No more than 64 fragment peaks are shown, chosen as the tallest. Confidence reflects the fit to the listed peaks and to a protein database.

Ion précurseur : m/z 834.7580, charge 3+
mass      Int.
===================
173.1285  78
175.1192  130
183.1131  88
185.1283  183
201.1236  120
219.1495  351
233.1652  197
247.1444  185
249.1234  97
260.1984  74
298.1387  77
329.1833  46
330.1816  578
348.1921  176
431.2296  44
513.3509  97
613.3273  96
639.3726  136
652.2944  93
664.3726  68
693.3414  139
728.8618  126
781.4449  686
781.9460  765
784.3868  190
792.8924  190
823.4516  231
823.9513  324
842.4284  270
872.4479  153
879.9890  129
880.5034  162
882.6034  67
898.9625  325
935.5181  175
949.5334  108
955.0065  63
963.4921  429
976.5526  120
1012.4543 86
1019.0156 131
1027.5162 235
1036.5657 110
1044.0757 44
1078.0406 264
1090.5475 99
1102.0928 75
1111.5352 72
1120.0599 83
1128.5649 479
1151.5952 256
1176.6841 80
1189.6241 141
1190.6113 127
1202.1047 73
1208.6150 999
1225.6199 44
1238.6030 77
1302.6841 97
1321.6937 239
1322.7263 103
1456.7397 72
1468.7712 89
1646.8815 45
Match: VFTTQELVQAFTHAPATLEADRG
Est. probability: 99%
Modified residues: none; Molecular formula: C111H172N30O36; Calculated mass: 2501.2551 Da; Backbone bonds with an ion: 11 of 22; Protein match: Activator of 90 kDa heat shock protein ATPase homolog 1 (AHSA1, O95433); Position in protein: 225-247; Organism: Homo sapiens; Observed mass: 2501.252 Da
Marked peaks: 219.15 -> a2, 247.14 -> b2, 330.18 -> b3-H2O, 348.19 -> b3, 431.23 -> b4-H2O, 693.34 -> y13(2+), 728.86 -> y14(2+), 784.39 -> y15-NH3(2+), 792.89 -> y15(2+), 842.43 -> y16(2+), 898.96 -> y17(2+), 963.49 -> y18(2+), 1019.02 -> y19-NH3(2+), 1027.52 -> y19(2+), 1078.04 -> y20(2+), 1120.06 -> y21-NH3(2+), 1128.56 -> y21(2+), 1202.10 -> y22(2+), 1238.60 -> y12, 1456.74 -> y14

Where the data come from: Sample organism: Homo sapiens. Recorded for this sample: run type: fraction series; strain: Hep3B; material: cells; health: hepatocellular carcinoma; method: Q Exactive, data-dependent LC-MS/MS; fraction: fraction 16. Acquired with HCD fragmentation.